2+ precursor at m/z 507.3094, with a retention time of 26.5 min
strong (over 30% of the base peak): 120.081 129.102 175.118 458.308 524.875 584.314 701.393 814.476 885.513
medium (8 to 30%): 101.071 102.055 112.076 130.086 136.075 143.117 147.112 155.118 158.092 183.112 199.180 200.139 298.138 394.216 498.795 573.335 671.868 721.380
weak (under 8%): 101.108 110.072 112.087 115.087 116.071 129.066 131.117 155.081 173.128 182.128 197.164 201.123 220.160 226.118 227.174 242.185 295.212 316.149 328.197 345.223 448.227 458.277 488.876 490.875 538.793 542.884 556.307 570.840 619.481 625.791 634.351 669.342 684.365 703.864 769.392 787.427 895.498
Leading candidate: KALQDLGLR
Confidence: very strong, 99%
Intensity explained: 44%
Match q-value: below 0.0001
Species: Homo sapiens
Neutral mass: 1012.604 Da
Peak annotations:
- imm. Q, 101.07
- a1, 101.11
- imm. R-NH3, 112.09
- y1-NH3, 158.09
- y1, 175.12
- b2-H2O, 182.13
- b2-NH3, 183.11
- b2, 200.14
- b3-H2O, 295.21
- y3-NH3, 328.20
- y3, 345.22
- y4, 458.31
- parent-NH3²⁺, 498.80
- b5, 556.31
- y5, 573.34
- y6-NH3, 684.37
- y6, 701.39
- y7, 814.48
- y8, 885.51

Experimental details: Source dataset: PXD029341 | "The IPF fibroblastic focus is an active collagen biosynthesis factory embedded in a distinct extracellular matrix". Species of origin: Homo sapiens. Conditions of this sample: material: lung tissue, laser capture microdissected; clinical group: non-fibrotic control. enzyme=trypsin. Mass spectrometer Q Exactive HF, fragmentation HCD.